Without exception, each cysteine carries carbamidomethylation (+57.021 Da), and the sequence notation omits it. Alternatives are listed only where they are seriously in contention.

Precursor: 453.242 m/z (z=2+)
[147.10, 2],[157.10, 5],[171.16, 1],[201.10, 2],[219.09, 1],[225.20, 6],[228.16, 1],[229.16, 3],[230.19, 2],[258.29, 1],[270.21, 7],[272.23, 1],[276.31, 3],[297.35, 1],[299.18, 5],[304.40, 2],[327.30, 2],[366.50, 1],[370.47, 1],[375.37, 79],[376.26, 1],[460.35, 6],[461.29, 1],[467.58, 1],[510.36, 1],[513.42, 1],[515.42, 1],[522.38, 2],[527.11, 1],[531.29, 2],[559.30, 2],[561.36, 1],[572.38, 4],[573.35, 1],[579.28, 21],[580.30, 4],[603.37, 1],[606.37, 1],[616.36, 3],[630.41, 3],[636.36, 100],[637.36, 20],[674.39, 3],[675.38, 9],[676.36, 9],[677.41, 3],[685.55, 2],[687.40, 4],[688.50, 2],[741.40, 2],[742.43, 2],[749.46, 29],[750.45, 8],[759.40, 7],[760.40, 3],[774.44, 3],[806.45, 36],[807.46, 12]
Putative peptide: VGLGGM(ox)VEK 99%
Cleavages seen: 6 of 8
Protein: Glutamate-1-semialdehyde 2,1-aminomutase (hemL, Q6MHT9)
Protein positions: 247-255
Taxon: Bdellovibrio bacteriovorus
Precursor neutral mass: 904.469 Da
Residues whose order the peaks leave open: G5-V7
Assignments:
147.10 → y1
276.31 → y2
579.28 → y5
636.36 → y6
749.46 → y7
806.45 → y8
157.10 → b2
270.21 → b3
327.30 → b4
630.41 → b7
759.40 → b8
741.40 → b8-18
742.43 → b8-17
375.37 → y3 or y7(2+)
580.30 → y5+i
637.36 → y6+i
750.45 → y7+i
760.40 → b8+i
807.46 → y8+i

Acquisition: The sample: organism: Bdellovibrio bacteriovorus; material: cells; extract: sucrose gradient top fraction (soluble cytosolic proteins); method: LTQ Orbitrap Velos, CID, 120 min stepped gradient. The protease used was trypsin. Fragmentation was carried out by CID. MS2 resolution: low (0.5 m/z tolerance).